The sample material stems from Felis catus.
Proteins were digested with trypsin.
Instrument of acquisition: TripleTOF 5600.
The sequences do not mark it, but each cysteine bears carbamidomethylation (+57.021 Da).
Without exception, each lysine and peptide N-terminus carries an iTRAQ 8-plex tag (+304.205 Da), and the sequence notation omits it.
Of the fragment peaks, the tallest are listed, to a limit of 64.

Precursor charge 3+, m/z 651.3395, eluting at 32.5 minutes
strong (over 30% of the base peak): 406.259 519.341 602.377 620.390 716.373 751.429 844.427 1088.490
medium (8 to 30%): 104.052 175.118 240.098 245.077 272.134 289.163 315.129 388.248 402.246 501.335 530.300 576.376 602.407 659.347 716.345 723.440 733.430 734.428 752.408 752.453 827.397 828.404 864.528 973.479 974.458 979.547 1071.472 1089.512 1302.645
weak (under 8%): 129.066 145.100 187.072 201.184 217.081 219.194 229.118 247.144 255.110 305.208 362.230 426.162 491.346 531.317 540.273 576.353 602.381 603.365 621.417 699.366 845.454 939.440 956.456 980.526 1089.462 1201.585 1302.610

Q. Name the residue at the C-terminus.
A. R = arginine.

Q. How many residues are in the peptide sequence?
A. Residue count: 14.

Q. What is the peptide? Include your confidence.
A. TITMLDEQGEQLNR
Match confidence: high

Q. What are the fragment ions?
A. {"104.052": "immonium M", "175.118": "y1", "187.072": "int. GE", "217.081": "int. DE-CO", "229.118": "int. LD", "245.077": "int. DE", "272.134": "y2-NH3", "289.163": "y2", "315.129": "int. EQG", "402.246": "y3", "406.259": "b1", "491.346": "a2", "501.335": "b2-H2O", "519.341": "b2", "530.300": "y4", "602.381": "b3-H2O", "620.390": "b3", "659.347": "y5", "716.373": "y6", "723.440": "a4", "733.430": "b4-H2O", "751.429": "b4", "827.397": "y7-NH3", "844.427": "y7", "864.528": "b5", "956.456": "y8-NH3", "973.479": "y8", "979.547": "b6", "1071.472": "y9-NH3", "1088.490": "y9", "1201.585": "y10"}

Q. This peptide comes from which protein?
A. Synaptosomal-associated protein (SNAP23, A0ABI7XRW0), residues 41 to 54.